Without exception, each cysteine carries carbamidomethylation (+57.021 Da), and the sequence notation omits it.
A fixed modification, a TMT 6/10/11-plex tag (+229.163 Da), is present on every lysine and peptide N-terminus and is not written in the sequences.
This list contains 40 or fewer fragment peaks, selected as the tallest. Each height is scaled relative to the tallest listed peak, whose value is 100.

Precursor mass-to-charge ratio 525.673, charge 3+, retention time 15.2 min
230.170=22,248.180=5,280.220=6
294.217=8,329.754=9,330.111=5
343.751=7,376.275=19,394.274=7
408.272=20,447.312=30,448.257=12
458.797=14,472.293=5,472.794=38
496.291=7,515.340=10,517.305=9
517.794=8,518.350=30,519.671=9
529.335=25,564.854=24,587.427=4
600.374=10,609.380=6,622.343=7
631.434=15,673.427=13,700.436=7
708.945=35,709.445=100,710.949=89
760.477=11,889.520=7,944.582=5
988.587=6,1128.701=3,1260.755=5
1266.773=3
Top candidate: KVEELAAK
Assignment confidence: high
Chemical formula: C63[13C]12H130N13[15N]3O19
Monoisotopic mass: 1574.0012 Da
Backbone bonds with an ion: 7 of 7
Protein match: UDP-N-acetylglucosamine diphosphorylase (CTHT_0058610, G0SCW5)
Residues: 153-160
What each peak is:
472.79 b4²⁺
447.31 y2
518.35 y3
529.34 b5²⁺
564.85 b6²⁺
230.17 whole tag
408.27 b3²⁺
376.28 y1
631.43 y4
760.48 y5
600.37 b7²⁺
519.67 precursor-H2O³⁺
294.22 b1²⁺
889.52 y6
343.75 b2²⁺
988.59 y7
944.58 b4
587.43 b1
1128.70 b6

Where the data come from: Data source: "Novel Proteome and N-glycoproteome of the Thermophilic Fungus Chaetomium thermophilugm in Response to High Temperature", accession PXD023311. Sample species: Thermochaetoides thermophila. The sample: strain: CGMCC 3.17990; material: mycelium; medium: CCM medium; time: 3 days growth; temperature: 30, 50 and 55 °C mixed in one TMT set; fraction: 5. Digestion: trypsin. Spectra were acquired by HCD fragmentation; the instrument was Q Exactive Plus.